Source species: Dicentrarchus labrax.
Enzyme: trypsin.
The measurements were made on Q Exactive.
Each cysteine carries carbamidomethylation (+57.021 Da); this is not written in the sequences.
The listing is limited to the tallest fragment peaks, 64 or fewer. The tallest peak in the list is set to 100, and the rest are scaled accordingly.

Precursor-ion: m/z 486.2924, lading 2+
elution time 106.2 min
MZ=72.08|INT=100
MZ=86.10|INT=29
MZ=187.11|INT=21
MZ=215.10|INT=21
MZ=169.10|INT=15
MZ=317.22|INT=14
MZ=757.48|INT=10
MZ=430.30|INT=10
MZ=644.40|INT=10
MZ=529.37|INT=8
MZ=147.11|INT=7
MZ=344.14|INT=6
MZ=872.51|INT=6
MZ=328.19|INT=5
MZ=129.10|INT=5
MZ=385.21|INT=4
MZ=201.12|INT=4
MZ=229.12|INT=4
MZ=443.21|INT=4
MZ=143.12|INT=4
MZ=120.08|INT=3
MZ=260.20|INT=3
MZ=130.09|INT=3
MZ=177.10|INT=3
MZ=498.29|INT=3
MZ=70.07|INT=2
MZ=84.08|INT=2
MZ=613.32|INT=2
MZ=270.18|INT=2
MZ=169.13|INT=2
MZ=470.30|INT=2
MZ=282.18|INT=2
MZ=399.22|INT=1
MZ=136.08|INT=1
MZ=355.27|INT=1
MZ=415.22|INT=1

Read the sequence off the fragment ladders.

With a charge of 2+, the precursor at m/z 486.2924 amounts to 970.570 Da as a neutral molecule.

Starting from water plus a proton (19.018), the y series reads from the C-terminus:
y1 147.11: +128.09 = K
y2 260.20: +113.09 = L/I
y3 317.22: +57.02 = G
y4 430.30: +113.08 = L/I
y5 529.37: +99.07 = V
y6 644.40: +115.03 = D
y7 757.48: +113.08 = L/I
y8 872.51: +115.03 = D
The gap from the last y ion to the whole peptide (MH+) is 99.07, which corresponds to V

b ladder as read from the N-terminus, with a proton (1.007) as the base:
b2 215.10: +214.09 = possibly D + V (order not shown)
b3 328.19: +113.09 = L/I
b4 443.21: +115.02 = D

Matched to VDLDVLGLK, 970.570 Da calc. The mass differences alone cannot distinguish L from I.

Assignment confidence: near certain
Peak identities: 72.08 [imm(V)], 84.08 [imm(K-NH3)], 86.10 [imm(L/I)], 129.10 [y1-H2O], 130.09 [y1-NH3], 147.11 [y1], 187.11 [a2], 201.12 [internal-DL-CO], 215.10 [b2], 229.12 [internal-DL], 260.20 [y2], 270.18 [internal-VLG], 317.22 [y3], 328.19 [b3], 344.14 [internal-DLD], 385.21 [internal-DVLG], 415.22 [a4], 430.30 [y4], 443.21 [b4], 529.37 [y5], 644.40 [y6], 757.48 [y7], 872.51 [y8]